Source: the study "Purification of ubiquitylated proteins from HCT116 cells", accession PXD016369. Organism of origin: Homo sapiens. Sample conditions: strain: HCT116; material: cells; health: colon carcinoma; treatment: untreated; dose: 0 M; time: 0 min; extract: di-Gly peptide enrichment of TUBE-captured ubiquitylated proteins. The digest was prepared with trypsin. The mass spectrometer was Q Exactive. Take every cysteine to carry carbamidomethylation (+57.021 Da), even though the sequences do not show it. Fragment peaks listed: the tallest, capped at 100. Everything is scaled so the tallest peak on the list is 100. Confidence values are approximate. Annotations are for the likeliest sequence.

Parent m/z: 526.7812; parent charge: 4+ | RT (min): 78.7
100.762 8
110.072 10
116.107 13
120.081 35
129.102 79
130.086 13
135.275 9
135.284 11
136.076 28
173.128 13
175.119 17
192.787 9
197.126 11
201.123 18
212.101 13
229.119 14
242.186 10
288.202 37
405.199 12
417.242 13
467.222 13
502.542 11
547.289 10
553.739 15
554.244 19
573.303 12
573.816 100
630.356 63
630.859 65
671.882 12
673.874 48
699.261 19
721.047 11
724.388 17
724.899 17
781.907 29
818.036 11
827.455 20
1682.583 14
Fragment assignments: 175.119 -> y1 +R, 288.202 -> y2 +L, 417.242 -> y3 +E, 827.455 -> y7, 573.816 -> y9^2 +YR, 630.356 -> y10^2 +L, 673.874 -> y11^2 +S, 724.388 -> y12^2 +T, 781.907 -> y13^2 +D, 173.128 -> internal SL-CO, 201.123 -> internal SL, 136.076 -> immonium Y, 630.859 -> y10^2 iso1
Putative peptide: LGEK(gg)DTSLYRPALEELR [99%]
Mods: a diglycine remnant of ubiquitin on K4 | Monoisotopic mass: 2103.0960 Da | Matched intensity: 53% | Taxon: Homo sapiens | Neutral mass: 2103.096 Da | Order taken from the database: L1-K4, Y9-R10, P11-E14